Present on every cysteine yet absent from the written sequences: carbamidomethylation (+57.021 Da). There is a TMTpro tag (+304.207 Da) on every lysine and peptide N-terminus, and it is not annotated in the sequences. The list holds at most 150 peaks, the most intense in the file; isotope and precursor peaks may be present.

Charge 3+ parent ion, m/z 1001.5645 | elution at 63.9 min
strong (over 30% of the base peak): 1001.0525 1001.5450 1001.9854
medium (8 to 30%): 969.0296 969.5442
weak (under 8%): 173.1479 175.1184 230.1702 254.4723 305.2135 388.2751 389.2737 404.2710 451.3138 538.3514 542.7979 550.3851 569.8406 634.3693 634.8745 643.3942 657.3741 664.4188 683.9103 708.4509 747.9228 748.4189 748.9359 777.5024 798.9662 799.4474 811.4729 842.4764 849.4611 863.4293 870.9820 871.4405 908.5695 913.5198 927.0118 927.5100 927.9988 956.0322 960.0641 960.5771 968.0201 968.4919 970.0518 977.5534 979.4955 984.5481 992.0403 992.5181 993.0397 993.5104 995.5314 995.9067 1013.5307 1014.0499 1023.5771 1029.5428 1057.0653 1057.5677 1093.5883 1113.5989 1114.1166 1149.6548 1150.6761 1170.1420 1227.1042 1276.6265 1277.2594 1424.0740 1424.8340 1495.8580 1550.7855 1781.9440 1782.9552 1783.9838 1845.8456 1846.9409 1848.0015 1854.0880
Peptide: SSQKVEVETSGIGDSLLNVK (99%)
Modified residues: only the fixed ones | Explained intensity: 16% | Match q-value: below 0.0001 | Protein match: Zinc finger CCCH domain-containing protein 11A (ZC3H11A, O75152) | Taxon: Homo sapiens | Neutral mass: 3001.672 Da
Fragment matches: cleaved tag = 305.2135, y1+ = 451.3138, y2+ = 550.3851, b6++ = 634.3693, b6++ isotope = 634.8745, y3+ = 664.4188, b7++ = 683.9103, b8++ = 748.4189, y4+ = 777.5024, b9++ = 798.9662, b10++ = 842.4764, b11++ = 870.9820, b12++ = 927.5100, b13++ = 956.0322, p-NH3+++ = 995.9067, b14++ = 1013.5307, b15++ = 1057.0653, b15++ isotope = 1057.5677, b16++ = 1113.5989, y8+ = 1149.6548, b17++ = 1170.1420, b8+ = 1495.8580, y15-NH3+ = 1848.0015

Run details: Species listed for the study: Homo sapiens and Bos taurus. Experimental condition: strain: Expi293; material: cell line tryptic peptides; treatment: Tris quench. Protease: trypsin. Fragmentation: HCD; instrument: Orbitrap Ascend.